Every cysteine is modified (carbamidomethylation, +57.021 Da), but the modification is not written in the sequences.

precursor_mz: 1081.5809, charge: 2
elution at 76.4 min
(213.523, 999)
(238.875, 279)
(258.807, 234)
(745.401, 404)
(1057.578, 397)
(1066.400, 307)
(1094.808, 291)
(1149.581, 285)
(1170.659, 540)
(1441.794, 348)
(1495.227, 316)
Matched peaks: y7 (745.401), y9 +K(prop)Q (1057.578), y10 +L (1170.659), y13 +ATV (1441.794)
Suggested sequence: GTYQGLTATVLK(prop)QGSNQAIR
Certainty: 40%
Other contenders: something else (60%)
Measured neutral mass: 2161.147 Da

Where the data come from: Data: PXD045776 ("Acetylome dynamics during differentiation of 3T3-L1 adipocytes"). The specimen is from Mus musculus. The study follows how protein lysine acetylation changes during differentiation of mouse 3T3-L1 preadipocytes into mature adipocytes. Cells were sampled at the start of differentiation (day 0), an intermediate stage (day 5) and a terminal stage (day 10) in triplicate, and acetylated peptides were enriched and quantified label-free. Sample conditions: strain: 3T3-L1; material: differentiating adipocyte cells; extract: acetyl-lysine peptide immunoaffinity enrichment. Proteolysis: trypsin. Instrument = Q Exactive HF.